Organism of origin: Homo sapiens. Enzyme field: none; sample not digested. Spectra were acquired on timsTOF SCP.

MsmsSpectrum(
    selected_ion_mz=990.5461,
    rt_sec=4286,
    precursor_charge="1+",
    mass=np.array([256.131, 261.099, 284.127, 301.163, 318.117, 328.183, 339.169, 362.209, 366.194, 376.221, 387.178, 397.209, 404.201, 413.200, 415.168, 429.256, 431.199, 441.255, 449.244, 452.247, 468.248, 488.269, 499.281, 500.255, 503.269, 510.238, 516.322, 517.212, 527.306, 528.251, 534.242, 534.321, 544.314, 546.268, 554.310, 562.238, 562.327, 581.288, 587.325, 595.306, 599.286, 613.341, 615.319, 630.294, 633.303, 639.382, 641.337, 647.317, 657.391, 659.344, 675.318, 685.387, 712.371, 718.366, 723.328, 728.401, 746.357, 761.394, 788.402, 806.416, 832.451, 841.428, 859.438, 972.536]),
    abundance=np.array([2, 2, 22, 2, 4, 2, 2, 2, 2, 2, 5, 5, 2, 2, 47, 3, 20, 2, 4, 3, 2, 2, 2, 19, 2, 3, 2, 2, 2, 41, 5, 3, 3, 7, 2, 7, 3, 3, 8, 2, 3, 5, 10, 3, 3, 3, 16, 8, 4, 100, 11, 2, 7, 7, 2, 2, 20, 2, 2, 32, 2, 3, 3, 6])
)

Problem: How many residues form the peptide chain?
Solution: The peptide is 9 residues long.

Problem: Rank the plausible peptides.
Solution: LAFPGEMLL (0.99)

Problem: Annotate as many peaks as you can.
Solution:
ion	m/z
int(PGE)	284.127
int(GEM)	318.117
y3	376.221
int(PGEM)	415.168
b4	429.256
int(FPGE)	431.199
int(PGEML)	528.251
a6	587.325
b6	615.319
y6-H2O	641.337
y6	659.344
a7	718.366
b7	746.357
y7-H2O	788.402
y7	806.416
b8-H2O	841.428
b8	859.438
prec-H2O	972.536

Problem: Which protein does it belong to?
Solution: Neutral amino acid transporter A (SLC1A4, P43007), residues 75 to 83.

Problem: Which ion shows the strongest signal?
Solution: The ion y6 gives the peak at m/z 659.344; it corresponds to the last 6 residues (PGEMLL), charge 1+.

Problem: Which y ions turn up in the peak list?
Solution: y3, y6 and y7.